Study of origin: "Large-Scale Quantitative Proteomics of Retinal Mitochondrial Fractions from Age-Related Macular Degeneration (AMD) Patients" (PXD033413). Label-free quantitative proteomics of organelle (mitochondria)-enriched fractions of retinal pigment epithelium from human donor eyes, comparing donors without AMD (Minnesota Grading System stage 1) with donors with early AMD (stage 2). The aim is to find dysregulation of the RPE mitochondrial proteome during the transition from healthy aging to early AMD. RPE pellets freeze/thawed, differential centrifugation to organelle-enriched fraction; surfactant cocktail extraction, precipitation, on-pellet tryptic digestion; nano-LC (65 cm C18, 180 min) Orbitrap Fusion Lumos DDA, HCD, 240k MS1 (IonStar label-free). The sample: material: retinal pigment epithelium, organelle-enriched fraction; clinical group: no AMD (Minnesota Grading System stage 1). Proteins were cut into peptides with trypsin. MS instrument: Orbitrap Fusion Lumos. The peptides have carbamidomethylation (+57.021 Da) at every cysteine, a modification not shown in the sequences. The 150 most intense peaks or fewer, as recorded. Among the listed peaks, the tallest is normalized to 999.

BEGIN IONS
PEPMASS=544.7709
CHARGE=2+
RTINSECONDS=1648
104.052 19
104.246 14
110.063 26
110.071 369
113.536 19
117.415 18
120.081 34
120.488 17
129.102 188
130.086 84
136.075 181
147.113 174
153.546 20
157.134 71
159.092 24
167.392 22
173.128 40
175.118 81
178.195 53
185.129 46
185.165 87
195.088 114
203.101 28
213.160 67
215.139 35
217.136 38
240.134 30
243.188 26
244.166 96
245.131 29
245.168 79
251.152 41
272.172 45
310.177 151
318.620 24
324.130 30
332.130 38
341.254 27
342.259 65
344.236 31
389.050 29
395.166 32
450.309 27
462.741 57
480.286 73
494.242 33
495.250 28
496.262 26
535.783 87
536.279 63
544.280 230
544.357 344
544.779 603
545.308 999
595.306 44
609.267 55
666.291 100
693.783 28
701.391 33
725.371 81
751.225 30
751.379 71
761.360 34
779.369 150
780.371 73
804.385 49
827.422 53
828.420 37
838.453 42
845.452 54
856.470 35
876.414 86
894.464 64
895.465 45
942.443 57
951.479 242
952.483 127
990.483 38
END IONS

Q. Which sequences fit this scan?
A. {"HGEAVDGLYK": 0.99}

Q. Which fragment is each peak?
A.
y1: 147.113
y2: 310.177
y4: 480.286
y5: 595.306
y8: 894.464
y9: 951.479
b2: 195.088
b3: 324.130
b4: 395.166
b5: 494.242
b6: 609.267
b7: 666.291
b8: 779.369
b9: 942.443
y1-H2O: 129.102
y1-NH3: 130.086
b8-H2O: 761.360
a8: 751.379
Imm-H: 110.071
Imm-Y: 136.075
b8 M+1: 780.371
y8 M+1: 895.465
y9 M+1: 952.483

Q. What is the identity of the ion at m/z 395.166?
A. m/z 395.166 is b4: the first 4 residues (HGEA), charge 1+.

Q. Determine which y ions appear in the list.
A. y1, y2, y4, y5, y8 and y9.

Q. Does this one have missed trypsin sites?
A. None.